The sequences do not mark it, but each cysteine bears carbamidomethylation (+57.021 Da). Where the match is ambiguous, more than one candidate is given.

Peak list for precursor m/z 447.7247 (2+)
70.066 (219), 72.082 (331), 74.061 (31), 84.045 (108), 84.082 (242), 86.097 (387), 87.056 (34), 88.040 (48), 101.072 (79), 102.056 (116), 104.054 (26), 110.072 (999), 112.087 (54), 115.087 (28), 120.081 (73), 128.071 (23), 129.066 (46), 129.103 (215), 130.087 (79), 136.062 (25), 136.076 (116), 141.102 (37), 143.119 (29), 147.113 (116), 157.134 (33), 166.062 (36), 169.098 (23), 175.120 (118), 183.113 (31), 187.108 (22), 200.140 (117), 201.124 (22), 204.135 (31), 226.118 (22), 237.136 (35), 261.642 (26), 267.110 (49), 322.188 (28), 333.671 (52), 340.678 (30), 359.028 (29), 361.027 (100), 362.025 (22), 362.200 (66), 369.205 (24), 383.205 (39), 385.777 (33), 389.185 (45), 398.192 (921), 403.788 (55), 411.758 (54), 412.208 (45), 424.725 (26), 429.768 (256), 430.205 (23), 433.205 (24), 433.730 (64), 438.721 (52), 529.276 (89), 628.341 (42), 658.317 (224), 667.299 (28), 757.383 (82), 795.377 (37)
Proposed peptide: HEVTHSGK - 99%
PTMs: none
Formula: C37H59N13O13
Calculated mass: 893.4355 Da
Intensity explained: 40%
Bonds covered: 5 of 7
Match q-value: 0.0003
Source protein: Zinc finger protein 844 (ZNF844, Q08AG5)
Observed mass: 893.435 Da
Interpreted peaks:
y1 147.113
y2 204.135
y5 529.276
y6 628.341
y7 757.383
b2 267.110
y1-H2O 129.103
y1-NH3 130.087
y2-NH3 187.108
parent-H2O^2 438.721
imm(V) 72.082
imm(T) 74.061
imm(E-H2O) 84.045
imm(K-NH3) 84.082
imm(E) 102.056
imm(H) 110.072

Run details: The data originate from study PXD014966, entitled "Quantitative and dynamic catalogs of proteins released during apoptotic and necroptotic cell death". This sample is of Homo sapiens origin. The study maps proteins released by human myeloid cells undergoing TNF-induced apoptosis or necroptosis using label-free proteomics in time-course experiments. These runs are total proteomes of cells treated with vehicle, a caspase inhibitor, or TNF plus a SMAC mimetic for 1 to 7 hours. Recorded for this sample: time: 7 h; method: label-free. The proteins had been digested by trypsin. Fragmentation = HCD.